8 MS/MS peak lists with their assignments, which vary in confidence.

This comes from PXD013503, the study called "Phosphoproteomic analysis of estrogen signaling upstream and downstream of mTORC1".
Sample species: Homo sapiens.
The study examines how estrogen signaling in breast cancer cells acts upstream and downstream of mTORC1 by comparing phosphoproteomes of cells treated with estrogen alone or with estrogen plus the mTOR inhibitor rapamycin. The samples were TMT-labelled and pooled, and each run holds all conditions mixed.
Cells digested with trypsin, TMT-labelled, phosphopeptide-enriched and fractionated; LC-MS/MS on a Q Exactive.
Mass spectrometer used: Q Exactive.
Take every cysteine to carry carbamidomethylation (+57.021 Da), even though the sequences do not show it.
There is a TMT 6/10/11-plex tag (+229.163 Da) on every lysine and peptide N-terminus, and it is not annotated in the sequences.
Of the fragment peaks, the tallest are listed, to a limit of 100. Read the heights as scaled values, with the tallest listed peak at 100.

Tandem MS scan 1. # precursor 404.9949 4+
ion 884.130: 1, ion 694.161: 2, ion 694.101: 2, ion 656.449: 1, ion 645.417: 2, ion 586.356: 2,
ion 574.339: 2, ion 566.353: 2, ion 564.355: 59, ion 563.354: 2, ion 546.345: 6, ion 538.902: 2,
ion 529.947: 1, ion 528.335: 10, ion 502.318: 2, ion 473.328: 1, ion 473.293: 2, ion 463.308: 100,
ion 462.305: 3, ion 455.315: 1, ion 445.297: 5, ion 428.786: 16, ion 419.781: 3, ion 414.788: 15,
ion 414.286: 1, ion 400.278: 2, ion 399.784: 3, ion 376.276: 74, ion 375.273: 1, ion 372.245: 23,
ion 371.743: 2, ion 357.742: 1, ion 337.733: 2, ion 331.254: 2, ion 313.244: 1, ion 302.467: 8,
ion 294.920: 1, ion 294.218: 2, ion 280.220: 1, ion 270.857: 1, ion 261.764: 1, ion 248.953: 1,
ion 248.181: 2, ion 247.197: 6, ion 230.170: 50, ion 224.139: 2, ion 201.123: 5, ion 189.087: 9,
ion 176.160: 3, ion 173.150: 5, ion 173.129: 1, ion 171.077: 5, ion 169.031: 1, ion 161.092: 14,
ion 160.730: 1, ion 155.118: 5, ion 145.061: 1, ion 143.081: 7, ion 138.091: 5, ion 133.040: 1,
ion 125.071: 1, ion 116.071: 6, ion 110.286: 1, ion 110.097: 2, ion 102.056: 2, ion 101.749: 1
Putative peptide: KSS[+79.9663]LVTSK
Assignment confidence: leaning
Alternatives: KS[+79.9663]SLVTSK [doubtful]
Localization is not certain.
Ions assigned, taking the likeliest candidate: int(TS-CO) = 161.092 | int(TS-H2O) = 171.077 | int(VT-CO) = 173.129 | int(TS) = 189.087 | int(VT) = 201.123 | intact tag = 230.170 | b1²⁺ = 294.218 | b2²⁺ = 337.733 | b3-H3PO4²⁺ = 372.245 | y1 = 376.276 | b4-H3PO4²⁺ = 428.786 | y2-H2O = 445.297 | y2 = 463.308 | y3-H2O = 546.345 | y3 = 564.355 | y4-H2O = 645.417 | b2-H2O = 656.449

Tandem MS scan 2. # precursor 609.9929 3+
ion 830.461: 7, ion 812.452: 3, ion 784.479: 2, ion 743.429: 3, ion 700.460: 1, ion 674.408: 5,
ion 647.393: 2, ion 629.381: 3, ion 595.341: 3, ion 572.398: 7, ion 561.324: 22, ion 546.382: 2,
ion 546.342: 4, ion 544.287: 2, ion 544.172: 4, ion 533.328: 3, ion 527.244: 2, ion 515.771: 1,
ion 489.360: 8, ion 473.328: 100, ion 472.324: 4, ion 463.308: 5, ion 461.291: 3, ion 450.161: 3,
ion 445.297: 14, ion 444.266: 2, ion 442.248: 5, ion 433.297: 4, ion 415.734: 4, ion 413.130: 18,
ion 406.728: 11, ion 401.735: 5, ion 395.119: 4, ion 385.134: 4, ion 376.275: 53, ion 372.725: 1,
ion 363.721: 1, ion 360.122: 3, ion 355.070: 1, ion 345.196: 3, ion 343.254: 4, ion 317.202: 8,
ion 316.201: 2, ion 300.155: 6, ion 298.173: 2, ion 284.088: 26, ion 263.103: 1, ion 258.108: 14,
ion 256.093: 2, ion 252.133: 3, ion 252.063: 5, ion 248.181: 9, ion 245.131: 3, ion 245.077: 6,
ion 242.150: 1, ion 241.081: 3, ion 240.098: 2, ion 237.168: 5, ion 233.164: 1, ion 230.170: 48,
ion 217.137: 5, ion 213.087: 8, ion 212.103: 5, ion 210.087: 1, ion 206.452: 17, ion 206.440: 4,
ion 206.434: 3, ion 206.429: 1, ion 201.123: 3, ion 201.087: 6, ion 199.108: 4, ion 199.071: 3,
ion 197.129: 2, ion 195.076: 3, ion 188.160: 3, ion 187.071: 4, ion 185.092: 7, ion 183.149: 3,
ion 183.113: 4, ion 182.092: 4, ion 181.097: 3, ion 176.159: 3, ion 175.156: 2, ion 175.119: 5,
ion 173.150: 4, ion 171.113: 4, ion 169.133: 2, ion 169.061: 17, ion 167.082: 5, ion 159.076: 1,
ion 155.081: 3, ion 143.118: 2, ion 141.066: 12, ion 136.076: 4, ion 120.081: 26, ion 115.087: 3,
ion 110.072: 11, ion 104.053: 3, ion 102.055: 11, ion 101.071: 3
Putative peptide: SPFLS[+79.9663]SAEGAVPK
Assignment confidence: tentative
Alternatives: SPFLSS[+79.9663]AEGAVPK [doubtful]
Localization is not certain.
Ions assigned, taking the likeliest candidate: E immonium = 102.055 | F immonium = 120.081 | intact tag = 230.170 | y2²⁺ = 237.168 | int(AEG-H2O) = 240.098 | int(AEG) = 258.108 | b1 = 317.202 | y1 = 376.275 | y2 = 473.328 | a3 = 533.328 | b3 = 561.324 | y3 = 572.398 | b4 = 674.408 | y5 = 700.460 | b5-H3PO4 = 743.429 | b6-H3PO4 = 830.461

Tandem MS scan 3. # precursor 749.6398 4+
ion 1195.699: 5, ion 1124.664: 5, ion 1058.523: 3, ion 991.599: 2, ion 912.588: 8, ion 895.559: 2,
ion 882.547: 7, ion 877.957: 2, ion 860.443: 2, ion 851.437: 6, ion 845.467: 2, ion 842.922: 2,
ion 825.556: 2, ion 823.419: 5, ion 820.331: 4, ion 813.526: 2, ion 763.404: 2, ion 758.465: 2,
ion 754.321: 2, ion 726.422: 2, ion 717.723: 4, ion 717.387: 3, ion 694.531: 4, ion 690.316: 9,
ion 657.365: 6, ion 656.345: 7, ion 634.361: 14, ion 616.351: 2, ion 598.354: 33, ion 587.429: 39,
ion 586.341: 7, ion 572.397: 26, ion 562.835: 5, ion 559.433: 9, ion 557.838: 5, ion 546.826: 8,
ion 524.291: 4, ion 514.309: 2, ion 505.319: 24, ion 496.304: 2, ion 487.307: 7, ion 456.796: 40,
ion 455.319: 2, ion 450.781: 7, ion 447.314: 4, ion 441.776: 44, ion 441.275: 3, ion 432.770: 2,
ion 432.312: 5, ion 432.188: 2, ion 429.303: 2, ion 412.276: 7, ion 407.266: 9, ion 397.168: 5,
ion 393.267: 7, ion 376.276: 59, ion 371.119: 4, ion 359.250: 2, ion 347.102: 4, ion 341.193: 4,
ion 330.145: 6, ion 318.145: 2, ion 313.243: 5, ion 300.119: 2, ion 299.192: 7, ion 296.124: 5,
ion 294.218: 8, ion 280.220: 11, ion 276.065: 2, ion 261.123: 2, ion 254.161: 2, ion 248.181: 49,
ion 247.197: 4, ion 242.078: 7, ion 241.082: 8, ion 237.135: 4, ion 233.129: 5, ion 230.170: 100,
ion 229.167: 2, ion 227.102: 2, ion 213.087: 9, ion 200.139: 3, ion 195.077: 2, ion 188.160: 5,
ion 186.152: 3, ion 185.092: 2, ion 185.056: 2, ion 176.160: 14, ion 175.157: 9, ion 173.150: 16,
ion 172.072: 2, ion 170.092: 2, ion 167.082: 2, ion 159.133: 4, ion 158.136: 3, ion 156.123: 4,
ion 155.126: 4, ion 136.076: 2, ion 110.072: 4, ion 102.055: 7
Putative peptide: unassigned

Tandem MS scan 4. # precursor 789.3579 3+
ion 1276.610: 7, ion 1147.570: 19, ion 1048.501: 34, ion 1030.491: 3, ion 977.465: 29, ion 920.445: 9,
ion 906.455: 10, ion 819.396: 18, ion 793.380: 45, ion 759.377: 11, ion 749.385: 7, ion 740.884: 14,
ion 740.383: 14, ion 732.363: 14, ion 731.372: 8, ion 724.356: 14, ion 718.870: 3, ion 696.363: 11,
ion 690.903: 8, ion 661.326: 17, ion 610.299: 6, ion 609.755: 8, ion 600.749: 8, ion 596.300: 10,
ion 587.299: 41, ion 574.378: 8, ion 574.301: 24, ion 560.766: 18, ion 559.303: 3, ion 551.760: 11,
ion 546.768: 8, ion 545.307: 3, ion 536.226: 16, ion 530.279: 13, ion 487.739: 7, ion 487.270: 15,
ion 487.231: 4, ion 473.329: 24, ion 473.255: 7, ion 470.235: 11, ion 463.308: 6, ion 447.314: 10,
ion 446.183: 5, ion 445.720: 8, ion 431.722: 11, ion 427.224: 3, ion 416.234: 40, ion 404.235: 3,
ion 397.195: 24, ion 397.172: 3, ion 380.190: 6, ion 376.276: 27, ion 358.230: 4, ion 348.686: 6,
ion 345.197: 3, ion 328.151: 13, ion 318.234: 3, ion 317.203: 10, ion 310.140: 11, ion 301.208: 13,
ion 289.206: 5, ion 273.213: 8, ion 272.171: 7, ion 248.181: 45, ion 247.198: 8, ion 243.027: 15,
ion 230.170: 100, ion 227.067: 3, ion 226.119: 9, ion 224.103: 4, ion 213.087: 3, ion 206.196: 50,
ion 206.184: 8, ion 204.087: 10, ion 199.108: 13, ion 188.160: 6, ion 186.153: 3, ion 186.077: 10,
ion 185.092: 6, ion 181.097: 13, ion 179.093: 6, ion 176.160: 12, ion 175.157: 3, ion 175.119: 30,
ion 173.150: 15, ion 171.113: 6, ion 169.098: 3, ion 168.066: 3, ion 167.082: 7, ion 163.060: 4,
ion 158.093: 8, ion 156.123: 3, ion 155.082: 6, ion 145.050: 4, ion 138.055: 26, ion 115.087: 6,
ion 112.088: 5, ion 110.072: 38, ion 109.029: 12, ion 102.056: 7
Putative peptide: ADGGGHS[+79.9663]PTEVAGTSASSPAGSR selected as M+1
Assignment confidence: confident
Modified residues: phosphorylation on S7 | Explained intensity: 58% | Bonds covered: 17 of 22 | Residues whose order the peaks leave open: P8-T9, S18-S22
Ions assigned: E immonium = 102.056 | H immonium = 110.072 | R-NH3 immonium = 112.088 | y1-NH3 = 158.093 | int(SP-H2O) = 167.082 | int(PA) = 169.098 | int(VA) = 171.113 | y1 = 175.119 | int(PT-H2O) = 181.097 | int(SP) = 185.092 | int(PT) = 199.108 | int(PAG) = 226.119 | intact tag = 230.170 | a1 = 273.213 | b1 = 301.208 | int(PTE-H2O) = 310.140 | int(PTE) = 328.151 | b7-H3PO4²⁺ = 397.195 | b2 = 416.234 | int(PTEV) = 427.224 | b8-H3PO4²⁺ = 445.720 | b7²⁺ = 446.183 | y5-NH3 = 470.235 | b3 = 473.255 | b4 = 530.279 | b9-H2O²⁺ = 536.226 | a5 = 559.303 | b10-H3PO4²⁺ = 560.766 | y6 = 574.301 | b5 = 587.299 | b10-H2O²⁺ = 600.749 | b10²⁺ = 609.755 | b11-H3PO4²⁺ = 610.299 | y7 = 661.326 | a6 = 696.363 | b6 = 724.356 | y8 = 732.363 | b7-H3PO4 = 793.380 | y9 = 819.396 | y10 = 920.445 | y11 = 977.465 | y12-H2O = 1030.491 | y12 = 1048.501 | y13 = 1147.570 | y14 = 1276.610

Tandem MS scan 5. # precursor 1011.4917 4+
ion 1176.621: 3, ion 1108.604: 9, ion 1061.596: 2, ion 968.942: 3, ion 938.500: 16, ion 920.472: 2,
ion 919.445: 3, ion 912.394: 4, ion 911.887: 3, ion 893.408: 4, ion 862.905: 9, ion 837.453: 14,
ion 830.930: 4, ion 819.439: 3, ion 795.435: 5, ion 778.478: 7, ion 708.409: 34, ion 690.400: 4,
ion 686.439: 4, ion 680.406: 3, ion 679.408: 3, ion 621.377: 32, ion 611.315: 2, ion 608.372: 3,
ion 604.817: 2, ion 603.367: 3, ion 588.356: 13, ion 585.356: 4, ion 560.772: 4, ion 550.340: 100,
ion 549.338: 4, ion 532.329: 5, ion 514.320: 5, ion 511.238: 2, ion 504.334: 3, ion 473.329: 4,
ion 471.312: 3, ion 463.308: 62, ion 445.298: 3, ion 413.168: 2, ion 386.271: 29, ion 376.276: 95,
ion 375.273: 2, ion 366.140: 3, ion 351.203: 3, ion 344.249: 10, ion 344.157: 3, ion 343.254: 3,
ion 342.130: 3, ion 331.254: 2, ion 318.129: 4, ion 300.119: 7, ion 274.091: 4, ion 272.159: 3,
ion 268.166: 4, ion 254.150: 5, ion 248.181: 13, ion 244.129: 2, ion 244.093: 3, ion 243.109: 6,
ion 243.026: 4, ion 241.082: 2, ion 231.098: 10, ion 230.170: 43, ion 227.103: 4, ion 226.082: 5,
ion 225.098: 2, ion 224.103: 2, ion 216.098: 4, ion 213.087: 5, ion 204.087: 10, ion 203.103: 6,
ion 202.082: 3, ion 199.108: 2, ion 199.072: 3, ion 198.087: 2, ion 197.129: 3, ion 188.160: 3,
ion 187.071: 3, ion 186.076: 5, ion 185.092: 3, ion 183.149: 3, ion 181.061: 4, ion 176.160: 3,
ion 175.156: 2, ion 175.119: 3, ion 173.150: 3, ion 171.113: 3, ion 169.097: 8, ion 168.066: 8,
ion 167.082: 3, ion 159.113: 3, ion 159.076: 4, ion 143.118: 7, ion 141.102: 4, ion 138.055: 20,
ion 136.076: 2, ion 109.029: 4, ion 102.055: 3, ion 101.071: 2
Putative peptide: no peptide assigned

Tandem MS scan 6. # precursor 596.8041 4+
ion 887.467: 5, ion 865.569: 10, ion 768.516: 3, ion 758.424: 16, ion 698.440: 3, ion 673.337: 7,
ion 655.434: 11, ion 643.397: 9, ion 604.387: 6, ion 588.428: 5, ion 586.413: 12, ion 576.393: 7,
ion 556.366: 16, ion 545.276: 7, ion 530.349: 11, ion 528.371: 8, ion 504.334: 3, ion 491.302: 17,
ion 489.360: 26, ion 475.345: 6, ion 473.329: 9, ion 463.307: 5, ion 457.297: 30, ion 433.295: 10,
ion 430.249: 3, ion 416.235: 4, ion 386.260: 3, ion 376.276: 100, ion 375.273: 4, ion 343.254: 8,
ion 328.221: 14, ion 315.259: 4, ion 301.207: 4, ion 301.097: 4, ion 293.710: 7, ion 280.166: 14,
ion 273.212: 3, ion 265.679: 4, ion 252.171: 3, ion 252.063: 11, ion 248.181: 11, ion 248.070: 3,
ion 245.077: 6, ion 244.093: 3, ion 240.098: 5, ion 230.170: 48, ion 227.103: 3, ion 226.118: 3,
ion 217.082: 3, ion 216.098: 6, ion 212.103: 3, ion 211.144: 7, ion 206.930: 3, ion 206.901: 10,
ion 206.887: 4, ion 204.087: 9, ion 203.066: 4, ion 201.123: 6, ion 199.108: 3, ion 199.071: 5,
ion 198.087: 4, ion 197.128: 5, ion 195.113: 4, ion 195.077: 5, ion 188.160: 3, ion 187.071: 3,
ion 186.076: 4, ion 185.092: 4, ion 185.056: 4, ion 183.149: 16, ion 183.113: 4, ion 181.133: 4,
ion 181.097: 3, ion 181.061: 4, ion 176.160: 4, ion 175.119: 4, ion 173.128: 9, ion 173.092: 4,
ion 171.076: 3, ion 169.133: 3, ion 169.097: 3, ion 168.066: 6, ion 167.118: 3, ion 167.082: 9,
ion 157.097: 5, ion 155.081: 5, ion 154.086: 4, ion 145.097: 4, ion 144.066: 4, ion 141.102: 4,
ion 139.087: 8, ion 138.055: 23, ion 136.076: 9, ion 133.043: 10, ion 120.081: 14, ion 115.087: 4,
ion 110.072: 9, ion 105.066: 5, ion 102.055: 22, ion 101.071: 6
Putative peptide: unidentified

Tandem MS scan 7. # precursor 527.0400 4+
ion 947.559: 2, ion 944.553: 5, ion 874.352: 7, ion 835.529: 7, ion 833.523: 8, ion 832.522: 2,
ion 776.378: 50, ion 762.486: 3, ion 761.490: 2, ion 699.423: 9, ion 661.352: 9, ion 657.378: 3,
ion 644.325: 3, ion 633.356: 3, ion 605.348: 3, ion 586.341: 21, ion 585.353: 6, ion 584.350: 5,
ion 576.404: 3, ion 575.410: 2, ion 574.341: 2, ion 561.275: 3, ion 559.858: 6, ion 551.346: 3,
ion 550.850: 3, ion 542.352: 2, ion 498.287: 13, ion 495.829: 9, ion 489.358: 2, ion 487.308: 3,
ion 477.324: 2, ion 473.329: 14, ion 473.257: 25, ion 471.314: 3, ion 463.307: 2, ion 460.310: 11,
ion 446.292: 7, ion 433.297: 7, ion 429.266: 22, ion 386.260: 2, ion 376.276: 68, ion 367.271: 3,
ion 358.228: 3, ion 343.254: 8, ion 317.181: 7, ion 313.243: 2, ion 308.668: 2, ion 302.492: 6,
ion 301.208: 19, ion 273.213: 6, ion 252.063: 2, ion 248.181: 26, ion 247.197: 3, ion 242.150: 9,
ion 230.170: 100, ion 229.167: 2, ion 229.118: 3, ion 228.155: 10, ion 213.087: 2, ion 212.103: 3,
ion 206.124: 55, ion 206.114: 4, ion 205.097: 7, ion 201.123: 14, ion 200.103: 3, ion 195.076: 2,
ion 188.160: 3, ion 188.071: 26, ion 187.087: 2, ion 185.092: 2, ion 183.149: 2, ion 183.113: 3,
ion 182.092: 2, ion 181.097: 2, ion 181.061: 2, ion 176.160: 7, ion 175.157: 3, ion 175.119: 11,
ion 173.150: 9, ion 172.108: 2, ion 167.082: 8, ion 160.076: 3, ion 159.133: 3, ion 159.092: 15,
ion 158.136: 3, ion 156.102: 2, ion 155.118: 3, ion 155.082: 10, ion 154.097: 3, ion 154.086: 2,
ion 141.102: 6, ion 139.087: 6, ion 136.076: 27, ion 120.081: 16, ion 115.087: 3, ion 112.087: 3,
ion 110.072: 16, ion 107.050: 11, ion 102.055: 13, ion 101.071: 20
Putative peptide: AQS[+79.9663]YDIQAWKK
Assignment confidence: confident
Modified residues: phosphorylation on S3 | Explained intensity: 43% | Bonds covered: 8 of 10 | Residues whose order the peaks leave open: S3-D5
Ions assigned: Q immonium = 101.071 | Y immonium = 136.076 | W immonium = 159.092 | intact tag = 230.170 | a1 = 273.213 | b1 = 301.208 | y2²⁺ = 367.271 | y1 = 376.276 | b2 = 429.266 | y3²⁺ = 460.310 | y4²⁺ = 495.829 | b3-H3PO4 = 498.287 | y5-NH3²⁺ = 551.346 | y5²⁺ = 559.858 | b4-H3PO4 = 661.352 | b5-H3PO4 = 776.378 | b5 = 874.352

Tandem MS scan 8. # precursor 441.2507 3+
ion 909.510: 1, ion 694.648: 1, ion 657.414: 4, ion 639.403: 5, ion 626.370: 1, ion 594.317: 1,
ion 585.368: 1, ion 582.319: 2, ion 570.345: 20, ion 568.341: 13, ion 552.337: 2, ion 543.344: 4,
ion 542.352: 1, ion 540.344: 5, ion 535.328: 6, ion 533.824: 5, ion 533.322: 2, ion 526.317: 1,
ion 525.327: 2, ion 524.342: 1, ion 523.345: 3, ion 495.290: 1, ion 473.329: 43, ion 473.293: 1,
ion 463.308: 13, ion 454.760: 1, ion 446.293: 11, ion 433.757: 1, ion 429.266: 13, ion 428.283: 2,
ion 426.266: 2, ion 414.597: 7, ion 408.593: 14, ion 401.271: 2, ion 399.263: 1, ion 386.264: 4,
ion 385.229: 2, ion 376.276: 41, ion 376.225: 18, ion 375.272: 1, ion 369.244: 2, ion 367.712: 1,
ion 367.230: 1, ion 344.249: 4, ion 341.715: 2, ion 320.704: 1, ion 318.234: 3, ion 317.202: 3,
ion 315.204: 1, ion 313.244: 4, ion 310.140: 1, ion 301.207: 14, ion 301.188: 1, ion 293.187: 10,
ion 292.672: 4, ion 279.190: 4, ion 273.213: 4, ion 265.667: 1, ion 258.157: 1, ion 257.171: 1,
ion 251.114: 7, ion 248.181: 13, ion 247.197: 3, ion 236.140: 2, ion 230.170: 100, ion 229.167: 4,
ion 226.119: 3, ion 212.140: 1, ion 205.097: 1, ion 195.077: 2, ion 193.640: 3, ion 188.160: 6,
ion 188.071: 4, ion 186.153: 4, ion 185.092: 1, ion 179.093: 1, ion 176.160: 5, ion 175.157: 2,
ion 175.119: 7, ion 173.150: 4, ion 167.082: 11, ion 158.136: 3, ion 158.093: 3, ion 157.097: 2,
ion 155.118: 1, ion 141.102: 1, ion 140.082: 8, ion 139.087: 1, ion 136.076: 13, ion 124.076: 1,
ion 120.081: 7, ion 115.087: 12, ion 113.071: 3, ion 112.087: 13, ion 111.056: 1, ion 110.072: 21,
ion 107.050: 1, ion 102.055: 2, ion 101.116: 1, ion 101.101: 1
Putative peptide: no peptide assigned